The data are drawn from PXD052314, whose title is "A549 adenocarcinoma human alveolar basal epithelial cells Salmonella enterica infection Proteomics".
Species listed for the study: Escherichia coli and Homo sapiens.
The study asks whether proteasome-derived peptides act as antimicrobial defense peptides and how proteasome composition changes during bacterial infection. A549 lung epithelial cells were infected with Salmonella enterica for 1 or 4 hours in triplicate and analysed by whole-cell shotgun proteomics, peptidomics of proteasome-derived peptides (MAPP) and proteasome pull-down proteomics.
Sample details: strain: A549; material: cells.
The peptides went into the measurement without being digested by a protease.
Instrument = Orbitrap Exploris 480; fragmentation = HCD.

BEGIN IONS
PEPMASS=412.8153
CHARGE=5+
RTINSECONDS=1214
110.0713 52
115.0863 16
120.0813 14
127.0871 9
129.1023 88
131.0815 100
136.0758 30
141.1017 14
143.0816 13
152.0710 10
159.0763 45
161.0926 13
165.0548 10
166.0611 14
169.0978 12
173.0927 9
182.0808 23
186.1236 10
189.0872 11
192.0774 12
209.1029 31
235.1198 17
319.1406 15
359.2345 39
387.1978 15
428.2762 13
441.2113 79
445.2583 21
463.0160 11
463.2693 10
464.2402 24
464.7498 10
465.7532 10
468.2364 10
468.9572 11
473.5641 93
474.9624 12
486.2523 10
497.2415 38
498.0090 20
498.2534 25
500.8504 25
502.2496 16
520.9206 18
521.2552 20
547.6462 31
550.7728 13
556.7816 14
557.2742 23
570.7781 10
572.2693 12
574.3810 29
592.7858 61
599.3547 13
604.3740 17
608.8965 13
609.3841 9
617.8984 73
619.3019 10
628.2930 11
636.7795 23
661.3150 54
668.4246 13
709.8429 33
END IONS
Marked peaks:
y5 604.3740
y6++ 359.2345
y8++ 445.2583
b9++ 464.2402
y2-H2O 189.0872
a2 173.0927
Leading candidate: AEARARASNEDGDIKRIST (confidence 0.60)
Precursor neutral mass: 2059.040 Da